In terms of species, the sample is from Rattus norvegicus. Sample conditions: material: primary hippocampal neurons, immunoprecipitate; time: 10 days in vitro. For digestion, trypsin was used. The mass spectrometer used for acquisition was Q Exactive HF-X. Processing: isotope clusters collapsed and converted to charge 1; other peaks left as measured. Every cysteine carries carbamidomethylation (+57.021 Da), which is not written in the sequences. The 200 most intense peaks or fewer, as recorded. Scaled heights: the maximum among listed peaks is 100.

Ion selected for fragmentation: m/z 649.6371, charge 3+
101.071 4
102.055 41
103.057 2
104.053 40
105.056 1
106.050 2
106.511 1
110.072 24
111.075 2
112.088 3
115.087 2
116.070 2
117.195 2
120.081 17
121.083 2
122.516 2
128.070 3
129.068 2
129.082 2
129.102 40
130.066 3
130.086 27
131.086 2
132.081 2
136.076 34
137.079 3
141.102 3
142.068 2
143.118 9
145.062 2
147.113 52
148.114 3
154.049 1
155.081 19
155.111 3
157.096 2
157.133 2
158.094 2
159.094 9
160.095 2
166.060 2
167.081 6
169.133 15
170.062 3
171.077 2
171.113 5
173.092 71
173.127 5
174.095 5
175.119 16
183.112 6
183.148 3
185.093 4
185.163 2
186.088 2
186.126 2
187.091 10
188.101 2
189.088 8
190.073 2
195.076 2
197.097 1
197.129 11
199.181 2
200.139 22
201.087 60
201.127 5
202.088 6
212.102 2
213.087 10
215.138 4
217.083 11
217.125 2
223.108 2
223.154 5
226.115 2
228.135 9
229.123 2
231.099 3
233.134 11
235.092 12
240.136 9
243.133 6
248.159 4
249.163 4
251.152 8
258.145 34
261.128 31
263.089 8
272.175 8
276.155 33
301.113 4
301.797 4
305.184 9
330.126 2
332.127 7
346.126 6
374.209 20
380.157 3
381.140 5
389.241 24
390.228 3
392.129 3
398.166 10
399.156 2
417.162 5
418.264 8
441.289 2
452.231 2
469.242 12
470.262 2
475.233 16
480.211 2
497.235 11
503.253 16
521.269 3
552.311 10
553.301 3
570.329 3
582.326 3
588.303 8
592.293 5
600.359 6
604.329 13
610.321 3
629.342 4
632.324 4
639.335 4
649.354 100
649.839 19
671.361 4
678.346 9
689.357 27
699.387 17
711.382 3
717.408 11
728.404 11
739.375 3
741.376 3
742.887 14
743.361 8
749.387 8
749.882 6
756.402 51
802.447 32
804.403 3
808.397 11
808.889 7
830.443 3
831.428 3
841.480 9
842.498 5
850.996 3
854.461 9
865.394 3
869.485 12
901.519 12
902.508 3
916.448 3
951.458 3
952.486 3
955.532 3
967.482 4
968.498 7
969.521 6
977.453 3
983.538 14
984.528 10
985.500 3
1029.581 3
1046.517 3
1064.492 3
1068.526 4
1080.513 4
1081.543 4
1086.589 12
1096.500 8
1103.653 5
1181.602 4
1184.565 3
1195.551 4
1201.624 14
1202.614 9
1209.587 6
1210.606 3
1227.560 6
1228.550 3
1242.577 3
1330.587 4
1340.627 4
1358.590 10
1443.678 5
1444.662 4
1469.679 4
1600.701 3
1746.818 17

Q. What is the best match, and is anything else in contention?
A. AEMMELNDRFASYIEK, 99%

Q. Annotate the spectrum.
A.
ion	m/z
y1	147.113
y2	276.155
y3	389.241
y5	639.335
y11++	678.346
y13++	808.397
y14	1746.818
b2	201.087
b3	332.127
y1-H2O	129.102
y1-NH3	130.086
y2-H2O	258.145
y2-NH3++	130.066
y14-NH3++	865.394
a2	173.092
internal EMM	392.129
Imm-E	102.055
Imm-M	104.053
Imm-R-NH3	112.088
Imm-F	120.081
Imm-Y	136.076
Imm-E iso1	103.057
Imm-M iso1	105.056
Imm-F iso1	121.083
Imm-Y iso1	137.079
y1 iso1	148.114
a2 iso1	174.095
b2 iso1	202.088

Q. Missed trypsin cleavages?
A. Count: 1. Location: after R9.